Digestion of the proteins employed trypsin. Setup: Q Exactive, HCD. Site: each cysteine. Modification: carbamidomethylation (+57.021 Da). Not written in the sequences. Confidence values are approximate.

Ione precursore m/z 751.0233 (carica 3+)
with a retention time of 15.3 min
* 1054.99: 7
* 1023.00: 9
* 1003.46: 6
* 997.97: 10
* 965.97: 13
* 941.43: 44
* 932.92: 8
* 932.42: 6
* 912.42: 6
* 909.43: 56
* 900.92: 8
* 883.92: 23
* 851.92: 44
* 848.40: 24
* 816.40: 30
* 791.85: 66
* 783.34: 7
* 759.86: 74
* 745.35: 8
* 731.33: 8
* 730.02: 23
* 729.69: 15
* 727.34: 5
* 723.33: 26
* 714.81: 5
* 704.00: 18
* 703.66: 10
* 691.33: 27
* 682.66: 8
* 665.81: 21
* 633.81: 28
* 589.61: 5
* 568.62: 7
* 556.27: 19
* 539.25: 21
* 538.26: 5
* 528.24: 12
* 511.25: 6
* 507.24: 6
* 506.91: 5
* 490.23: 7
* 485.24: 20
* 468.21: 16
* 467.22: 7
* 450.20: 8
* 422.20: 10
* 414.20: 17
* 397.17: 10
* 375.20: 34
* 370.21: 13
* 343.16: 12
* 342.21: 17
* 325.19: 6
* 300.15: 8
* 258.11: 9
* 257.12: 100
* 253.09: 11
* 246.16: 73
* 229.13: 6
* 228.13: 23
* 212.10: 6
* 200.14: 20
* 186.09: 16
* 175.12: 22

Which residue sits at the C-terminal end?
Arginine, written R.

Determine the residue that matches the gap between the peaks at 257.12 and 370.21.
The peaks are 113.09 apart, matching leucine or isoleucine (L/I) with residue mass 113.08.

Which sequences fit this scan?
1) AANLDAIHDTVHEM(+15.99)ARDEAR	very high

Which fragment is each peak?
y1: 175.12
internal-AN: 186.09
internal-NL-CO: 200.14
internal-NL: 228.13
a3: 229.13
y2: 246.16
internal-HD: 253.09
b3: 257.12
internal-LDA: 300.15
a4: 342.21
internal-NLD: 343.16
b4: 370.21
y3: 375.20
internal-ANLD: 414.20
b5-H2O: 467.22
b5-NH3: 468.21
b5: 485.24
y4: 490.23
b6-H2O: 538.26
b6-NH3: 539.25
b6: 556.27
y11-CH4SO++: 633.81
y11++: 665.81
y12-CH4SO++: 691.33
y18+++: 703.66
y18+++ M+1: 704.00
y12-NH3++: 714.81
y12++: 723.33
y19+++: 727.34
parent-CH4SO+++: 729.69
parent-CH4SO+++ M+1: 730.02
parent-NH3+++: 745.35
y13-CH4SO++: 759.86
y13-NH3++: 783.34
y13++: 791.85
y14-CH4SO++: 816.40
y14++: 848.40
y15-CH4SO++: 851.92
y15++: 883.92
y16-CH4SO++: 909.43
y16-H2O++: 932.42
y16-NH3++: 932.92
y16++: 941.43
y17-CH4SO++: 965.97
y17++: 997.97
b18++: 1003.46
y18-CH4SO++: 1023.00
y18++: 1054.99